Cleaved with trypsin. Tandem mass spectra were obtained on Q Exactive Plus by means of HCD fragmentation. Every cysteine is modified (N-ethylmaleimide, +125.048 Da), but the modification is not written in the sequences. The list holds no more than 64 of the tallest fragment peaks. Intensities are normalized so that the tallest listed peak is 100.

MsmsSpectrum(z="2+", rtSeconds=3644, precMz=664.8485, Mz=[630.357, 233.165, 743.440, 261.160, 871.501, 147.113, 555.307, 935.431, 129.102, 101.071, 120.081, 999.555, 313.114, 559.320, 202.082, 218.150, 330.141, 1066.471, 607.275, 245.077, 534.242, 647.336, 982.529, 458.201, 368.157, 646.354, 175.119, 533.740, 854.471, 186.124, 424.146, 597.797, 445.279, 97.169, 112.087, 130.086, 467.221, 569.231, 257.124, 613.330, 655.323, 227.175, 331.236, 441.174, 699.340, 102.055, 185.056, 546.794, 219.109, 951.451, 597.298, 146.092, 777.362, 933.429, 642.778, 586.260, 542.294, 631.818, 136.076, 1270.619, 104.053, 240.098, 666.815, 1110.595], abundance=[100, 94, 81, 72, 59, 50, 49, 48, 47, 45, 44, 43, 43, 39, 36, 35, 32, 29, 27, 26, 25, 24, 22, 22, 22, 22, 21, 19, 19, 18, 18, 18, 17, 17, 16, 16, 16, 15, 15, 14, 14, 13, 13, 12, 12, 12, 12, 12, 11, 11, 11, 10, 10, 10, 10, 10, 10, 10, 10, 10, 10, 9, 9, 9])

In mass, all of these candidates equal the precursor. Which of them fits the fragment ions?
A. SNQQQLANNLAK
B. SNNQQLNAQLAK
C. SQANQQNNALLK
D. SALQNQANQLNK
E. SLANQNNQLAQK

The answer is A. Matched b and y ions stand at 14 for A, 4 for B, 1 for C, 2 for D and 1 for E.

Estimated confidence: 99%
Fragment assignments: 101.071 = immonium Q | 129.102 = y1-H2O+ | 130.086 = y1-NH3+ | 147.113 = y1+ | 185.056 = b2-NH3+ | 202.082 = b2+ | 218.150 = y2+ | 257.124 = int(QQ) | 313.114 = b3-NH3+ | 330.141 = b3+ | 331.236 = y3+ | 441.174 = b4-NH3+ | 445.279 = y4+ | 458.201 = b4+ | 542.294 = y5-NH3+ | 559.320 = y5+ | 569.231 = b5-NH3+ | 586.260 = b5+ | 613.330 = y6-NH3+ | 630.357 = y6+ | 699.340 = b6+ | 743.440 = y7+ | 854.471 = y8-NH3+ | 871.501 = y8+ | 982.529 = y9-NH3+ | 999.555 = y9+ | 1110.595 = y10-NH3+